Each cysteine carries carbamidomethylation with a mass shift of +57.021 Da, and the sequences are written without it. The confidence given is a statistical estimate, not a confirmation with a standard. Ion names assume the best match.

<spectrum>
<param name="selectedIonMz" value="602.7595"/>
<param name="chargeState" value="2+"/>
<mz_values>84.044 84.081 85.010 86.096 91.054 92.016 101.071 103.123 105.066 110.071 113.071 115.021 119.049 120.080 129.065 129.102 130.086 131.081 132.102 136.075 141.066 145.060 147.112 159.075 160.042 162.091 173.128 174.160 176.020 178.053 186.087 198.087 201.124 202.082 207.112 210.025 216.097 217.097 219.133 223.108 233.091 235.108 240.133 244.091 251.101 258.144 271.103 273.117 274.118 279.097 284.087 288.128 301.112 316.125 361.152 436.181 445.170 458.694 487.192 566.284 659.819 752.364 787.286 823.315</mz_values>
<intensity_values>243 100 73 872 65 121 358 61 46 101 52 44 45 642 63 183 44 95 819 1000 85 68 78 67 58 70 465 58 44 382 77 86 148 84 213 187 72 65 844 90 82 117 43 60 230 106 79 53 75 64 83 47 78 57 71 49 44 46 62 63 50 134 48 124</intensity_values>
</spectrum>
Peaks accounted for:
132.102 → y1
219.133 → y2
235.108 → b2
436.181 → b5
823.315 → b9
201.124 → y2-H2O
217.097 → b2-H2O
274.118 → b3-H2O
361.152 → b4-H2O
207.112 → a2
145.060 → internal SG
186.087 → internal GQ
202.082 → internal GSG
216.097 → internal QD-CO
223.108 → internal YS-CO
233.091 → internal YS-H2O
244.091 → internal QD
251.101 → internal YS
273.117 → internal SGQ
279.097 → internal DY
301.112 → internal GQD
84.044 → immonium Q-NH3
86.096 → immonium L/I
101.071 → immonium Q
120.080 → immonium F
136.075 → immonium Y
Sequence: FSGSGSGQDYSL
ID confidence: fairly high
Modifications: none; Molecular formula: C51H73N13O21; Theoretical neutral mass: 1203.5044 Da; Precursor mass error: +0.0 ppm; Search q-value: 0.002; Precursor neutral mass: 1203.504 Da; Residues whose order the peaks leave open: F1-S2, G3-G5, S6-D9

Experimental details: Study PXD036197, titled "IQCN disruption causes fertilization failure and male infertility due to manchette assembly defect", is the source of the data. The sample was obtained from Mus musculus. Sample conditions: strain: C57BL/6J; material: testis; time: 8 weeks of age; extract: calmodulin immunoprecipitation eluate. Digest: trypsin. Instrument = Q Exactive HF. These are deconvoluted peaks, so an ion of higher charge, the precursor included, can appear at its 1+ m/z.